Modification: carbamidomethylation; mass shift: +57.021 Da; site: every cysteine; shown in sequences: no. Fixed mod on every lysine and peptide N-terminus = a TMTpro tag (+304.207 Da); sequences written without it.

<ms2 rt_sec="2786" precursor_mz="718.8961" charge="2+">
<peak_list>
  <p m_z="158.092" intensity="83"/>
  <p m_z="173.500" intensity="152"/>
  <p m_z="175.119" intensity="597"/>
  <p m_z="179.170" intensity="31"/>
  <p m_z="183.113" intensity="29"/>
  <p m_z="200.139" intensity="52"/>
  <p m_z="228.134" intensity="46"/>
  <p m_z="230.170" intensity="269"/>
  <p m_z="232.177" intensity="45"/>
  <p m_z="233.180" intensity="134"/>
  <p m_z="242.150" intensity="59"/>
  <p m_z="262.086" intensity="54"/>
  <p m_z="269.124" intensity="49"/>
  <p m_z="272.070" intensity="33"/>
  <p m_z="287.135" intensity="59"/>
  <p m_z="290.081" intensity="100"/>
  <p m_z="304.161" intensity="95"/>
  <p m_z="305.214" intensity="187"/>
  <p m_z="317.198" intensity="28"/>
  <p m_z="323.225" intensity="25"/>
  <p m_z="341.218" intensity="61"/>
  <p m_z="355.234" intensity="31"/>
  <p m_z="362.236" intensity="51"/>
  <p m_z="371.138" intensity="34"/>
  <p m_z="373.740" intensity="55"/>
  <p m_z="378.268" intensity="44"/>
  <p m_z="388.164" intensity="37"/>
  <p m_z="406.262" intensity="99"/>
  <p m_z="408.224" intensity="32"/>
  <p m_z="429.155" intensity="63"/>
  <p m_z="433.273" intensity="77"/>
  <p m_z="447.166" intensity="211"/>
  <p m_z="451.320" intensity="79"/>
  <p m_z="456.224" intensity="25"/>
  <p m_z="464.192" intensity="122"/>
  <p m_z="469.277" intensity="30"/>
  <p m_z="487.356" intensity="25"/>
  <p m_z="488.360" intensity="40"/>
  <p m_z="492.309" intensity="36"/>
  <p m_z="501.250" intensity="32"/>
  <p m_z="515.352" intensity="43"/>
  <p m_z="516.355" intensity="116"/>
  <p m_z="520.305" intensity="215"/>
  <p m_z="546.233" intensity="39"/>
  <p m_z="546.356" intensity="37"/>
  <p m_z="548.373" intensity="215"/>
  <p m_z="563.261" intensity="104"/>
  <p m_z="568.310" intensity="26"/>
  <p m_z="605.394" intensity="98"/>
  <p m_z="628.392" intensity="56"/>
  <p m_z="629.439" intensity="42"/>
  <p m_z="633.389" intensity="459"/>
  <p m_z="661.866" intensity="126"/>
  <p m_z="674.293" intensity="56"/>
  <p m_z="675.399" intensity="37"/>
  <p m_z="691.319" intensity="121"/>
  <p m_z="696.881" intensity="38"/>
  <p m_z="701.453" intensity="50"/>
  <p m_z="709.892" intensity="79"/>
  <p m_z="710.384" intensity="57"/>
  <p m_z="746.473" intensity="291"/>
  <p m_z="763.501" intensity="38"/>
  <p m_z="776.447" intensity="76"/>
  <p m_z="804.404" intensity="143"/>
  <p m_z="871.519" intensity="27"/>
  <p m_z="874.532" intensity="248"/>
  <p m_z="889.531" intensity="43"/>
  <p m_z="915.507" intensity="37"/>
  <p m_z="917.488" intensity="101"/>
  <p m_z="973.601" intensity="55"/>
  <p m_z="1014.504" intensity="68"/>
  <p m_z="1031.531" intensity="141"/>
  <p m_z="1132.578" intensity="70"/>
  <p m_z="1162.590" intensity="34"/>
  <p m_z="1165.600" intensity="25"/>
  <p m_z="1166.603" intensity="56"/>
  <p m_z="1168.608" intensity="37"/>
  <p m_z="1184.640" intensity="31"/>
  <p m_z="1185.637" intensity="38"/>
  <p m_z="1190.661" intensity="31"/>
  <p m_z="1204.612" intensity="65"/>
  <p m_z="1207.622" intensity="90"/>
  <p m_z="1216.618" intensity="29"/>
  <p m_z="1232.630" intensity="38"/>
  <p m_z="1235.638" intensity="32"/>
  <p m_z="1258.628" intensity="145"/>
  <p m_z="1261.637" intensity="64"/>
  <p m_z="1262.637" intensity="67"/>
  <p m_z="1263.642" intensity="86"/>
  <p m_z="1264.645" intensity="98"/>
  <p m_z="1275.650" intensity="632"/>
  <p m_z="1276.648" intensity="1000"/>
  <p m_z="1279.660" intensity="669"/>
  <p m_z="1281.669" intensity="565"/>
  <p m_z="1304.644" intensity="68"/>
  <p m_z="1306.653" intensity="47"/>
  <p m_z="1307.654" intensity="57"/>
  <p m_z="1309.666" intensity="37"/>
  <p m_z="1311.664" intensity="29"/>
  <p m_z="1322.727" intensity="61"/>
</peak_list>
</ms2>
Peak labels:
175.119	y1 +R
304.161	y2 +E
464.192	y3 +C
563.261	y4 +V
691.319	y5 +Q
804.404	y6 +L
917.488	y7 +L
1031.531	y8 +N
406.262	b1 +T
520.305	b2 +N
633.389	b3 +L
746.473	b4 +L
874.532	b5 +Q
973.601	b6 +V
158.092	y1-NH3
287.135	y2-NH3
447.166	y3-NH3
546.233	y4-NH3
674.293	y5-NH3
1014.504	y8-NH3
378.268	a1
492.309	a2
605.394	a3
709.892	prec-H2O++
710.384	prec-NH3++
341.218	internal NLL
355.234	internal LLQ
388.164	internal QVC
469.277	internal NLLQ
501.250	internal LQVC
305.214	cleaved tag
Proposed peptides: {"TNLLQVCER": "99%"}
Elemental formula: C54[13C]7H106N16[15N]2O19S | Mass error: -0.1 ppm | Explained intensity: 37%

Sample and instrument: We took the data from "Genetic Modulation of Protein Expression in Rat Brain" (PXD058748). Derived from Rattus norvegicus. Experimental condition: material: whole brain. The enzyme used for digestion was trypsin. Spectra from Orbitrap Fusion, fragmentation method HCD.